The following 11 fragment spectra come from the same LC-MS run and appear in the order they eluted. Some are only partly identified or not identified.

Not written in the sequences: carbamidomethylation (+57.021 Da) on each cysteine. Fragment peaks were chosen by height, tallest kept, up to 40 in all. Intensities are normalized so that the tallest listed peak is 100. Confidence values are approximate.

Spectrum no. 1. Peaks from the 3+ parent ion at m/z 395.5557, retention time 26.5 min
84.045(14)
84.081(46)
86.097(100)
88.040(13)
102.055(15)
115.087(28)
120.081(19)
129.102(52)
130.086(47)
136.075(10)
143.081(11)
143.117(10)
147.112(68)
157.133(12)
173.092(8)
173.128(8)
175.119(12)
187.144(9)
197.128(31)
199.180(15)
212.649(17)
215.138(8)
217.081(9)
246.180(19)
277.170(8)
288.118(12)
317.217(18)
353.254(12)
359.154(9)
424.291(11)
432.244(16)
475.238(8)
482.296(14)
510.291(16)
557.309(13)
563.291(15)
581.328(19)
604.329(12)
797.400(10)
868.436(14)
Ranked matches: unidentified

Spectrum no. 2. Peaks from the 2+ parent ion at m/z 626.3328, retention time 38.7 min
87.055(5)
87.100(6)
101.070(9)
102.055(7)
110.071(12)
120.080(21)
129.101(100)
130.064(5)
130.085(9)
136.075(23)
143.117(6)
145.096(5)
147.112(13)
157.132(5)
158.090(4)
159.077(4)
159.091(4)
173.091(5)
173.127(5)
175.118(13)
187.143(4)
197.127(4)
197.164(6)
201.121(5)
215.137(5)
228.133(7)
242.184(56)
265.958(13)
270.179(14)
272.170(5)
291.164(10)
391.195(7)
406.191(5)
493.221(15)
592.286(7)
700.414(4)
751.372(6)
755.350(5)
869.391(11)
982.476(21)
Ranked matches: no confident match

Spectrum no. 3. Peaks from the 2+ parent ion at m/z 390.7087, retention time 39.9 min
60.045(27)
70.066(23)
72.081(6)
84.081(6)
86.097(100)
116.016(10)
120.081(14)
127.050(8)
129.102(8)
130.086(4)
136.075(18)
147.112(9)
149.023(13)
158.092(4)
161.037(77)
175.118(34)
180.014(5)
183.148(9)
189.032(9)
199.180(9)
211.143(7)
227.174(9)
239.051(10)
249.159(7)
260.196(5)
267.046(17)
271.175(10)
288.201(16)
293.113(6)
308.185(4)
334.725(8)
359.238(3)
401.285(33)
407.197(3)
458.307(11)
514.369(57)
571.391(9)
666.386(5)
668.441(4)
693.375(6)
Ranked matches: no reliable match

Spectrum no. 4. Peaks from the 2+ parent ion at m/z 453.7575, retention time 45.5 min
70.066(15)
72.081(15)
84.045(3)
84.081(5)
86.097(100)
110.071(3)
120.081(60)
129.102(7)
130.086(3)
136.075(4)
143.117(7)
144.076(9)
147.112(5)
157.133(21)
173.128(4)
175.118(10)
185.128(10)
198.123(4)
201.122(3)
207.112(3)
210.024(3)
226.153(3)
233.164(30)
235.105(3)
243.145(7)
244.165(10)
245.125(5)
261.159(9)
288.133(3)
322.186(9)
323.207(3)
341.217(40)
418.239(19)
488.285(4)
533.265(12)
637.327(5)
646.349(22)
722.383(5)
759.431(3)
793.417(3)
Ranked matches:
1. FLLDGVSR - 85%
Mods: none | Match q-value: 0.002 | Order not shown by the fragments: G5-S7
Assignments: 72.081 (immonium V), 86.097 (immonium L/I), 120.081 (immonium F), 175.118 (y1), 233.164 (a2), 245.125 (y2-NH3), 261.159 (b2), 418.239 (y4), 533.265 (y5), 646.349 (y6), 759.431 (y7)

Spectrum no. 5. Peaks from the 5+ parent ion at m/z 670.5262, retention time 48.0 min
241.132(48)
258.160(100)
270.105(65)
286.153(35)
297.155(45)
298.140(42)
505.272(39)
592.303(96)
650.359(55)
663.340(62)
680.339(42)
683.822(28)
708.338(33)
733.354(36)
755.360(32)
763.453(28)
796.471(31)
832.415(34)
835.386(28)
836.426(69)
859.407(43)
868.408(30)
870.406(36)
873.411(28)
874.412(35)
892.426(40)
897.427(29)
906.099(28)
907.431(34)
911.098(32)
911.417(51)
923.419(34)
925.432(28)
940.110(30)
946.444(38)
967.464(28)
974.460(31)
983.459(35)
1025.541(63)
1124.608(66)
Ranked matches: unknown

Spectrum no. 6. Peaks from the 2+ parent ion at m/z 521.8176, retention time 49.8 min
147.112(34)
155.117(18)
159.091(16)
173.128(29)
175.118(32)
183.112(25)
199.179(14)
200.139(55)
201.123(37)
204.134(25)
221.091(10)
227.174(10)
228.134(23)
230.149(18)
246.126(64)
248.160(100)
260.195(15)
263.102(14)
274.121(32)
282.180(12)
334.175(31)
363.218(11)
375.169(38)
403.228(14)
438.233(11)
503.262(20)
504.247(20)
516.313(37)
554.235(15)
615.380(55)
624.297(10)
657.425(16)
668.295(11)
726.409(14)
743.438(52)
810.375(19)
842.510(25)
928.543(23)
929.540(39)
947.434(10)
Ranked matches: no reliable match

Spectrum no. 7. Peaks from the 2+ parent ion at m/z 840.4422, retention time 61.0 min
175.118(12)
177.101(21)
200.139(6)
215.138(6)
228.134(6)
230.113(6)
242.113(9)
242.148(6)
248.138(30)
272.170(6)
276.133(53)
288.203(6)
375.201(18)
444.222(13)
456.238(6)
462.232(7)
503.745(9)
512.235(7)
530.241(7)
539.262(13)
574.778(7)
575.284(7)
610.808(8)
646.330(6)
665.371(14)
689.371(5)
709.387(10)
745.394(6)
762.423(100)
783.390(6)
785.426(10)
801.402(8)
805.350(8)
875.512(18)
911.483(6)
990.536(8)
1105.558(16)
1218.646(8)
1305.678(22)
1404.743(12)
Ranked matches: no confident match

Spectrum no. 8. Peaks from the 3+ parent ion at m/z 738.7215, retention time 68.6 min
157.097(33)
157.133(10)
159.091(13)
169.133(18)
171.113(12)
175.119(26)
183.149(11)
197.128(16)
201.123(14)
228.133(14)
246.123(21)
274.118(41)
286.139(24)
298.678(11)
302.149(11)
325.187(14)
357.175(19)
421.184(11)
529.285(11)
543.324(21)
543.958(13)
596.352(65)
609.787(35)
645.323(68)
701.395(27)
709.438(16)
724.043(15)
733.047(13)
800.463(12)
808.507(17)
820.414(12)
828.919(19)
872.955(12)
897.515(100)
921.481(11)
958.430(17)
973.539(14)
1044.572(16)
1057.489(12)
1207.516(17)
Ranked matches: unassigned

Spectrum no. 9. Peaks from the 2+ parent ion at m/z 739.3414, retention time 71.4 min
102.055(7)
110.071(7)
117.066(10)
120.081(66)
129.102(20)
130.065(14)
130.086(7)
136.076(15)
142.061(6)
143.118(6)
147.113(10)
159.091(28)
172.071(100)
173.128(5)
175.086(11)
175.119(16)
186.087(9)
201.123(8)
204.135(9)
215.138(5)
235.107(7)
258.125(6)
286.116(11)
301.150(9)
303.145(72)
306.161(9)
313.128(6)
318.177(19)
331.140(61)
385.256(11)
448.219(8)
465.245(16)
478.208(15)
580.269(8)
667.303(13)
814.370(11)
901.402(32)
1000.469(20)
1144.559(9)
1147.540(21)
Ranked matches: unassigned

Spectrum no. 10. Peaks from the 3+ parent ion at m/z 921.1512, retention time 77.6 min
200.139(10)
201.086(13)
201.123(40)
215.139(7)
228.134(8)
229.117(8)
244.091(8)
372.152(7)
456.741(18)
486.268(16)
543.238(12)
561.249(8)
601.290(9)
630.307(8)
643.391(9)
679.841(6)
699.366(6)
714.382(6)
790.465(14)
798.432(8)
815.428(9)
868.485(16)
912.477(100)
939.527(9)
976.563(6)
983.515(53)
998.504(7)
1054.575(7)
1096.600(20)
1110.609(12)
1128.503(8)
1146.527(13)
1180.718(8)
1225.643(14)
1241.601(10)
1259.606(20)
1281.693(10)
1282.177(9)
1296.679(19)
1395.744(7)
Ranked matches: unidentified

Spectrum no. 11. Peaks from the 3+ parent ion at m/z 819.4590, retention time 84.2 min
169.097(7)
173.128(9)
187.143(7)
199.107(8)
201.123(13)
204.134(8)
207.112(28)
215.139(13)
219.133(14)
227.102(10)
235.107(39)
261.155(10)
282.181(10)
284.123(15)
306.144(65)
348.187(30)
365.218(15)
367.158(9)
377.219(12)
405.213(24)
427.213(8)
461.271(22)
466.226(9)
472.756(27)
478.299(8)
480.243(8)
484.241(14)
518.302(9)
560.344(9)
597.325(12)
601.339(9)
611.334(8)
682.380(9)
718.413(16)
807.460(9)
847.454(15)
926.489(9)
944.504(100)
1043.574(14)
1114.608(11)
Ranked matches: no peptide assigned

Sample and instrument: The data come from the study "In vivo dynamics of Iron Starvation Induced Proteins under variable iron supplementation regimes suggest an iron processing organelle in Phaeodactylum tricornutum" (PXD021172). The material is from Phaeodactylum tricornutum. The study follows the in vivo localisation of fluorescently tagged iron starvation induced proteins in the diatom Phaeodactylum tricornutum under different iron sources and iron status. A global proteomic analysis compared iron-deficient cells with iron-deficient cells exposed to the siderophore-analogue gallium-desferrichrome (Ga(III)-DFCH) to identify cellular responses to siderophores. Experimental condition: material: cells. Enzyme used for proteolysis: trypsin. Spectra were acquired on Q Exactive Plus.